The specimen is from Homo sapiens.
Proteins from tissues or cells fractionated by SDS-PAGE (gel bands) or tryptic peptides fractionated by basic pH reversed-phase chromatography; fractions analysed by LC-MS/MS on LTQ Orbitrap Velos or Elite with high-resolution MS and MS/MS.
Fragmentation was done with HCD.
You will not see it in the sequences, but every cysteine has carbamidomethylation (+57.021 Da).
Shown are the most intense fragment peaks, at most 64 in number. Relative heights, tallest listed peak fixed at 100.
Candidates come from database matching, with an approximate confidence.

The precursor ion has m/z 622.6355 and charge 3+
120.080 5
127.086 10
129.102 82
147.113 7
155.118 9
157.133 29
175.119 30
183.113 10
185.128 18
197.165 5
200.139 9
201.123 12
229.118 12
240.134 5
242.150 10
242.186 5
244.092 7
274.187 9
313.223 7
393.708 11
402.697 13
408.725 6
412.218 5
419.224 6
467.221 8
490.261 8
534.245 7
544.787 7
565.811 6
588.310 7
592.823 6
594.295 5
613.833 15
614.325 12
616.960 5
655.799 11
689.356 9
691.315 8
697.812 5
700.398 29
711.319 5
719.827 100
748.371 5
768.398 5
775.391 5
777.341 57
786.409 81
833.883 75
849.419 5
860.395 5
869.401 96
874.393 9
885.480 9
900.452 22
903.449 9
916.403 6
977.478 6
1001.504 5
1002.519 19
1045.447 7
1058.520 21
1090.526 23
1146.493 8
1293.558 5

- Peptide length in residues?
  16 residues long.

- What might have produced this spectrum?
  KALDGAFTEENRAQCR
Reliability: 99%

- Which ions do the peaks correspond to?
  175.119 = y(1); 534.245 = y(4); 402.697 = y(6)(2+); 467.221 = y(7)(2+); 655.799 = y(10)(2+); 691.315 = y(11)(2+); 719.827 = y(12)(2+); 777.341 = y(13)(2+); 833.883 = y(14)(2+); 869.401 = y(15)(2+); 200.139 = b(2); 313.223 = b(3); 916.403 = y(7)-NH3; 1045.447 = y(8)-NH3; 1146.493 = y(9)-NH3; 1293.558 = y(10)-NH3; 711.319 = y(12)-NH3(2+); 860.395 = y(15)-H2O(2+); 183.113 = b(2)-NH3; 786.409 = b(8)-H2O; 393.708 = b(8)-H2O(2+); 616.960 = precursor-NH3(3+); 157.133 = AL-CO internal; 185.128 = AL internal; 201.123 = LD-CO internal; 229.118 = LD internal; 244.092 = EN internal; 120.080 = Imm-F

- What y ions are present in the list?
  y1, y4, y6, y7, y10, y11, y12, y13, y14 and y15.

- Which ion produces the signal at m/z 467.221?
  m/z 467.221, ion y(7)(2+), the last 7 residues (ENRAQCR), charge 2+.